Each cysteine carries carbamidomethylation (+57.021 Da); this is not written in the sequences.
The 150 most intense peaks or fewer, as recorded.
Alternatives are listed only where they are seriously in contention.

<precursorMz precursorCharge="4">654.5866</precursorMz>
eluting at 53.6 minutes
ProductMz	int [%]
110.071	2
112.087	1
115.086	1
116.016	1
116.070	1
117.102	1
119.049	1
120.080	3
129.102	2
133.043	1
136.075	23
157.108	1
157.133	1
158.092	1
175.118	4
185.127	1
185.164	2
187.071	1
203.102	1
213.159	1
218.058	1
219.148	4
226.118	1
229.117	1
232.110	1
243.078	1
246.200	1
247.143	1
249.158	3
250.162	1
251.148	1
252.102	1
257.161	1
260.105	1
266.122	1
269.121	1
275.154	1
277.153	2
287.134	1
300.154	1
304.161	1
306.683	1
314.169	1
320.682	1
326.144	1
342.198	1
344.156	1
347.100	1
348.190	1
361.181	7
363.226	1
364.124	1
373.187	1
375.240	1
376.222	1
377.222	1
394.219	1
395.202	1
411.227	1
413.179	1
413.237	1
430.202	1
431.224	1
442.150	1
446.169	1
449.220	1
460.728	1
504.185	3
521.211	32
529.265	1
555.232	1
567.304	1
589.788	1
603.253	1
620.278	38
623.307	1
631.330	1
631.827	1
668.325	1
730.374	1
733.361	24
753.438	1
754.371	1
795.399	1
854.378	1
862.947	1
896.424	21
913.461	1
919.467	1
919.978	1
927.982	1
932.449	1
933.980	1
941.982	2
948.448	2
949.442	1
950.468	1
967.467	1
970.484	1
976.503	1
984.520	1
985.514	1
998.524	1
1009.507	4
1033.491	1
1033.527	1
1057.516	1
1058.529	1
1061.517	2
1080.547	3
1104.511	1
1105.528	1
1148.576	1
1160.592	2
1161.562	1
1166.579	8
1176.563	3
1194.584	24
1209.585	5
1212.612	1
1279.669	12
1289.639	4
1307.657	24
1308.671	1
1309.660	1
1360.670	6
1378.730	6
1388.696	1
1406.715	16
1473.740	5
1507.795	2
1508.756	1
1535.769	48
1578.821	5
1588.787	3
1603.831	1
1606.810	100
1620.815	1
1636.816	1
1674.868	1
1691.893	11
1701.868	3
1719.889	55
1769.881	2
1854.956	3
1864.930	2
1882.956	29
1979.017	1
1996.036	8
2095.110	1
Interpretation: FVKQHLCGSHLVEALYLVCGER
Posterior probability: 0.99
Alternative assignments: -
Chemical formula: C116H183N33O32S2; Share of listed intensity explained: 89%; Cleavages seen: 19 of 21; From protein: Insulin-2 (Ins2, P01326); Observed mass: 2614.317 Da; Residues the ladder does not order: F1-V2, Q4-H5
Assignments: y1 (175.12) | y2 (304.16) | y3 (361.18) | y4 (521.21) | y5 (620.28) | y6 (733.36) | y7 (896.42) | y8 (1009.51) | y9 (1080.55) | y10 (1209.59) | b2 (247.14) | b3 (375.24) | b5++ (320.68) | b6 (753.44) | b6++ (377.22) | b7 (913.46) | b8 (970.48) | b9 (1057.52) | b9++ (529.27) | b10 (1194.58) | b11 (1307.66) | b13 (1535.77) | b14 (1606.81) | b15 (1719.89) | b16 (1882.96) | b16++ (941.98) | b17 (1996.04) | b17++ (998.52) | b18 (2095.11) | y1-H2O (157.11) | y1-NH3 (158.09) | y2-NH3 (287.13) | y3-NH3 (344.16) | y4-NH3 (504.19) | y4-H2O++ (252.10) | y5-NH3 (603.25) | b10-H2O (1176.56) | b11-H2O (1289.64) | b14-H2O (1588.79) | b14-NH3++ (795.40) | b15-H2O (1701.87) | b16-H2O (1864.93) | b17-NH3 (1979.02) | a2 (219.15) | a10 (1166.58) | a11 (1279.67) | a14 (1578.82) | a15 (1691.89) | a16 (1854.96) | int(AL-CO) (157.13) | int(AL) (185.13) | int(LV-CO) (185.16) | int(GE) (187.07) | int(LV) (213.16) | int(CG) (218.06) | int(VE) (229.12) | int(VC-CO) (232.11) | int(LY-CO) (249.16) | int(HL) (251.15) | int(KQ) (257.16) | int(VC) (260.11) | int(QH) (266.12) | int(LY) (277.15) | int(VEA) (300.15) | int(EAL) (314.17) | int(LVE) (342.20) | int(CGE) (347.10) | int(ALY) (348.19) | int(LVC) (373.19) | int(YLV) (376.22) | int(KQH) (394.22) | int(GSHL) (395.20) | int(LVEA) (413.24) | int(CGSH) (442.15) | int(VCGE) (446.17) | imm(H) (110.07) | imm(R-NH3) (112.09) | imm(F) (120.08) | imm(C(cam)) (133.04) | imm(Y) (136.08) | int(LY-CO) 13C (250.16) | b11 13C (1308.67)

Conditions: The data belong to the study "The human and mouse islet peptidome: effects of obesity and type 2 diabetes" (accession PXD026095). Organisms in this study: Homo sapiens and Mus musculus. The peptides went into the measurement without being digested by a protease. Data were collected on Q Exactive.